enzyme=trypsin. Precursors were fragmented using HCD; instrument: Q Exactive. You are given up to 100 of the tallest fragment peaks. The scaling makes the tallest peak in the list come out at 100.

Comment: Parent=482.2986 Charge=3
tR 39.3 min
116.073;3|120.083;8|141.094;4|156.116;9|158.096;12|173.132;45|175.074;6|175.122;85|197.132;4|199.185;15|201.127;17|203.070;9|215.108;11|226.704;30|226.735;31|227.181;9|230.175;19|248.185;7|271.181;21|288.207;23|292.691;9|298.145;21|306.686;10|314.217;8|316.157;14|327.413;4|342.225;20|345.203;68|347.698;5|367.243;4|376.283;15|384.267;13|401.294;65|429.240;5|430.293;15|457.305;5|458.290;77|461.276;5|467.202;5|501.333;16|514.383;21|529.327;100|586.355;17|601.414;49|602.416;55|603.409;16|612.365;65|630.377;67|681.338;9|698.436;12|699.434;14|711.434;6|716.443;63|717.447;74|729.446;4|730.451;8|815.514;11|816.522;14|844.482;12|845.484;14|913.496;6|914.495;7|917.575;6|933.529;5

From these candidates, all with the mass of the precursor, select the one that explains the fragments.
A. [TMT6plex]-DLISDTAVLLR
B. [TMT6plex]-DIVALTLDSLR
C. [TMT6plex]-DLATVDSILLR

Selected: C, [TMT6plex]-DLATVDSILLR. How many b and y ions does each candidate match? 5 for A, 4 for B and 13 for C.

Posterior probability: 99%
Explained peaks:
- 158.096: y1-NH3
- 173.132: int TV-CO
- 175.074: int DS-CO
- 175.122: y1
- 199.185: int IL-CO
- 201.127: int TV
- 203.070: int DS
- 215.108: int VD
- 227.181: int IL
- 230.175: intact tag
- 271.181: y2-NH3
- 288.207: y2
- 298.145: int TVD-H2O
- 314.217: int SIL
- 316.157: int TVD
- 345.203: b1
- 384.267: y3-NH3
- 401.294: y3
- 429.240: int DSIL
- 430.293: a2
- 458.290: b2
- 501.333: a3
- 514.383: y4
- 529.327: b3
- 601.414: y5
- 612.365: b4-H2O
- 630.377: b4
- 698.436: y6-H2O
- 711.434: b5-H2O
- 716.443: y6
- 729.446: b5
- 815.514: y7
- 844.482: b6
- 913.496: b7-H2O